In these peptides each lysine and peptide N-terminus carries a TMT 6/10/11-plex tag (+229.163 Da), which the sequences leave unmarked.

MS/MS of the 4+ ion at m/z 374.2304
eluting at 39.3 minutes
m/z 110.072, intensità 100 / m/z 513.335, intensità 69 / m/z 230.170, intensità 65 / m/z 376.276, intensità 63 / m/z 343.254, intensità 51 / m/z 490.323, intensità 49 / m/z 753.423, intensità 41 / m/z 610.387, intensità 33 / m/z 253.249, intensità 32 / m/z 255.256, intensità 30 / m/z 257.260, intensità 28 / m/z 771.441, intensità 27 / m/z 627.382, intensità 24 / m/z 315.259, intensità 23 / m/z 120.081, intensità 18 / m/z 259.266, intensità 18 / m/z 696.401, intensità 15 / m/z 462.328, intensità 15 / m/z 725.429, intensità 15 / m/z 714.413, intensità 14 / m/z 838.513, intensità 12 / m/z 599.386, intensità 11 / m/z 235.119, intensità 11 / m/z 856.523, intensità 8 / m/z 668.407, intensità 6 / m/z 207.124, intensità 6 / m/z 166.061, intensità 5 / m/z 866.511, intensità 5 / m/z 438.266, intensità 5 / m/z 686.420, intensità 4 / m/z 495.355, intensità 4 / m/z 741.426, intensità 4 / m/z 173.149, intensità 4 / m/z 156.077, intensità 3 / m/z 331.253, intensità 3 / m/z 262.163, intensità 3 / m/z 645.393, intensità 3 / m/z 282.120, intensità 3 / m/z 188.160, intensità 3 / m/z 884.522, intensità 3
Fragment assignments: 376.276 y1; 513.335 y2; 610.387 y3; 343.254 b1; 490.323 b2; 627.382 b3; 714.413 b4; 771.441 b5; 884.522 b6; 696.401 b4-H2O; 753.423 b5-H2O; 866.511 b6-H2O; 315.259 a1; 462.328 a2; 599.386 a3; 686.420 a4; 856.523 a6; 207.124 int(PH-CO); 235.119 int(PH); 282.120 int(HSG); 110.072 imm(H); 120.081 imm(F); 230.170 intact tag
Interpretation: LFHSGLPHK
Est. probability: 0.99
Mods: only the fixed ones | Elemental formula: C65[13C]8H114N16[15N]2O15 | Calculated mass: 1492.8920 Da | Precursor mass error: +0.3 ppm | Intensity explained: 79% | Backbone bonds with an ion: 8 of 8 | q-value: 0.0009 | From protein: Acetylornithine deacetylase (KIW84_025080, A0A9D4YHB1) | Residues: 221-229 | Observed mass: 1492.892 Da | Order taken from the database: none

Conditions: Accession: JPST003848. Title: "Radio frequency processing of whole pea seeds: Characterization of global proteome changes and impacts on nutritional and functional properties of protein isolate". The specimen is from Lathyrus oleraceus subsp. oleraceus. Sample conditions: material: seed protein isolate. The protease used was trypsin. Acquisition instrument: Q Exactive.